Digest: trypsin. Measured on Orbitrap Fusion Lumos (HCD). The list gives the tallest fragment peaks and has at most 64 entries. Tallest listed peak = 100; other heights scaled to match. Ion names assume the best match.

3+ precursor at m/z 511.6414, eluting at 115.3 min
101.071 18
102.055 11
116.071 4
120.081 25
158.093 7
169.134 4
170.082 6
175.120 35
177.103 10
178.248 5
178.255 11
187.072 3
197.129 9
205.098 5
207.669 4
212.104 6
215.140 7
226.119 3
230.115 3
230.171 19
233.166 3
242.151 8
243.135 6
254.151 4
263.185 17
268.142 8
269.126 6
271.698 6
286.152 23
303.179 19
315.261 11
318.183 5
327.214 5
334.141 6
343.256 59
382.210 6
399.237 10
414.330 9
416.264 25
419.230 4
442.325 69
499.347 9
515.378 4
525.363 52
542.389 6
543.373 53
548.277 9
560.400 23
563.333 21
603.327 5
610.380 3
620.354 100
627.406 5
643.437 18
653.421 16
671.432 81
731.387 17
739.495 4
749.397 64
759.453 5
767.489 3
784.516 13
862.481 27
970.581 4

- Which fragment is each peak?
  175.120 = y1 +R; 303.179 = y2 +Q; 416.264 = y3 +L; 563.333 = y4 +F; 620.354 = y5 +G; 749.397 = y6 +E; 862.481 = y7 +L; 343.256 = b1 +(+229.16)-L; 442.325 = b2 +V; 543.373 = b3 +T; 671.432 = b4 +Q; 784.516 = b5 +L; 970.581 = b7 +EG; 158.093 = y1-17; 286.152 = y2-17; 399.237 = y3-17; 603.327 = y5-17; 731.387 = y6-18; 525.363 = b3-18; 653.421 = b4-18; 767.489 = b5-17; 315.261 = a1; 414.330 = a2; 515.378 = a3; 643.437 = a4; 177.103 = int GF-28; 187.072 = int EG; 205.098 = int GF; 212.104 = int TQ-18; 215.140 = int LE-28; 230.115 = int TQ; 242.151 = int QL; 243.135 = int LE; 318.183 = int GFL; 334.141 = int EGF; 101.071 = imm. Q; 102.055 = imm. E; 120.081 = imm. F; 230.171 = cleaved tag

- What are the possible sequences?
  {"(+229.16)-LVTQLEGFLQR": 0.99}

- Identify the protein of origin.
  Peptidase U62 modulator of DNA gyrase (Dhaf_4087, B8FT80), residues 3 to 13.

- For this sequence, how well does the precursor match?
  Calculated m/z: 511.6381; error: +6.4 ppm.

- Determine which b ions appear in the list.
  b1, b2, b3, b4, b5 and b7.